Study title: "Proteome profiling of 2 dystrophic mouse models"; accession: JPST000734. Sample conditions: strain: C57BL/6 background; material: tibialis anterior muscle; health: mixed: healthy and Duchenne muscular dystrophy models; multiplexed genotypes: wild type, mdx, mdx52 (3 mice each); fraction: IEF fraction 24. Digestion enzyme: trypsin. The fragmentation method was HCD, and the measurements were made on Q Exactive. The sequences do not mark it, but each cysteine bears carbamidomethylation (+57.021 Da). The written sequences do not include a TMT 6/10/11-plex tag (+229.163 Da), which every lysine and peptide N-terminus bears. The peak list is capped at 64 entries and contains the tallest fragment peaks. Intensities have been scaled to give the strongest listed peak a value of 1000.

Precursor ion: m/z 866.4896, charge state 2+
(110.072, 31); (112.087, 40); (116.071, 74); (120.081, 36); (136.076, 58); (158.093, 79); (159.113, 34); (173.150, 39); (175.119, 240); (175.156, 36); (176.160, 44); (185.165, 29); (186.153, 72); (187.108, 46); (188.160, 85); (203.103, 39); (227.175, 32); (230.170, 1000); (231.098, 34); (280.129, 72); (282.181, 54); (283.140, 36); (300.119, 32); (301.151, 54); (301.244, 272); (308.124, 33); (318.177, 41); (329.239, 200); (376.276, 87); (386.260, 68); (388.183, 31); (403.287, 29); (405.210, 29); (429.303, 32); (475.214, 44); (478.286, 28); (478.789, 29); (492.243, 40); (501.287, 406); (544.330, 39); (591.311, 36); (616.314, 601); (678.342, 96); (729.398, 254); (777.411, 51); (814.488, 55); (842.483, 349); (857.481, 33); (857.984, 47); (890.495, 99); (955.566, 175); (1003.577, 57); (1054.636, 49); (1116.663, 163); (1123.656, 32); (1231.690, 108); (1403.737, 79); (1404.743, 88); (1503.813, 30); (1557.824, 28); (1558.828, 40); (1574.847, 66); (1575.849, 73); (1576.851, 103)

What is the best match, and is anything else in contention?
VGDDLILVSVSSE[+14.0157]R, 0.90

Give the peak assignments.
- imm(R-NH3), 112.09
- y1-NH3+, 158.09
- internal VS-CO, 159.11
- y1+, 175.12
- internal VS, 187.11
- internal SE[+14.0157]-CO, 203.10
- internal LI, 227.18
- whole tag, 230.17
- internal SE[+14.0157], 231.10
- y2-NH3+, 301.15
- a1+, 301.24
- y2+, 318.18
- b1+, 329.24
- b2+, 386.26
- y3-NH3+, 388.18
- y3+, 405.21
- y4-NH3+, 475.21
- y4+, 492.24
- b3+, 501.29
- y5+, 591.31
- b4+, 616.31
- y6+, 678.34
- b5+, 729.40
- y7+, 777.41
- a6+, 814.49
- b6+, 842.48
- prec-H2O++, 857.48
- prec-H2O++ isotope, 857.98
- y8+, 890.50
- b7+, 955.57
- y9+, 1003.58
- b8+, 1054.64
- y10+, 1116.66
- b9-H2O+, 1123.66
- y11+, 1231.69
- y13+, 1403.74
- y13+ isotope, 1404.74

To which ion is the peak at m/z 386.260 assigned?
Identity of m/z 386.260: b2+ - the first 2 residues (VG), charge 1+.

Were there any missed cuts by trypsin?
Count: 0.

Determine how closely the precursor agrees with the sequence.
Computed m/z 866.4881, giving +1.7 ppm error.

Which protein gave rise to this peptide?
Ryanodine receptor 1 (Ryr1, E9PZQ0), residues 166 to 179; number of other genes with the same peptide: 1.